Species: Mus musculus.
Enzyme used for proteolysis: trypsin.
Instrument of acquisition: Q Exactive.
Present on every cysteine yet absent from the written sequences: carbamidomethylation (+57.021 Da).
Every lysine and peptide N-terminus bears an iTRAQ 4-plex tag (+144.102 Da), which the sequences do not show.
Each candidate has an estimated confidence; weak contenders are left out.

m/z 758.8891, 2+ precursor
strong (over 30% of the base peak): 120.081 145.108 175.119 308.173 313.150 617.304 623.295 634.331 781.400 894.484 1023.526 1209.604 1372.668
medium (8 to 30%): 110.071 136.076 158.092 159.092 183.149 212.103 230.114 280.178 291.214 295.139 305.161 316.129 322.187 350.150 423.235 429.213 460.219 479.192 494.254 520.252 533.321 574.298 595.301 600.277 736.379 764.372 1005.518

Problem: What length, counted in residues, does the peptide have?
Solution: Length: 10 residues.

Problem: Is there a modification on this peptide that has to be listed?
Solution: No.

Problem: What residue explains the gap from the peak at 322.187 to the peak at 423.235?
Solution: The interval measures 101.048 and matches threonine (T), residue mass 101.048.

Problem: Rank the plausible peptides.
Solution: YWEIFPNTFR - firm, 99%

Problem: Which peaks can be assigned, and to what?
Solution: imm. F 120.08; imm. Y 136.08; whole tag 145.11; y_1-NH3 158.09; imm. W 159.09; y_1 175.12; int. PN 212.10; a_1 280.18; int. PNT-H2O 295.14; y_2-NH3 305.16; b_1 308.17; int. PNT 313.15; int. WE 316.13; y_2 322.19; y_3 423.24; int. WEI 429.21; int. FPNT 460.22; b_2 494.25; y_4-NH3 520.25; a_3 595.30; y_5-NH3 617.30; b_3 623.30; y_5 634.33; b_4 736.38; y_6-NH3 764.37; y_6 781.40; y_7 894.48; y_8-H2O 1005.52; y_8 1023.53; y_9 1209.60

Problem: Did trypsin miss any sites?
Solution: The peptide contains none.

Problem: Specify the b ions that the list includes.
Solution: b1, b2, b3 and b4.

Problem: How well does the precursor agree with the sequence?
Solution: Theoretical m/z 758.8889; mass error +0.3 ppm.

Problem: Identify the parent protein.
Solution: Decorin (Dcn, P28654), residues 331 to 340.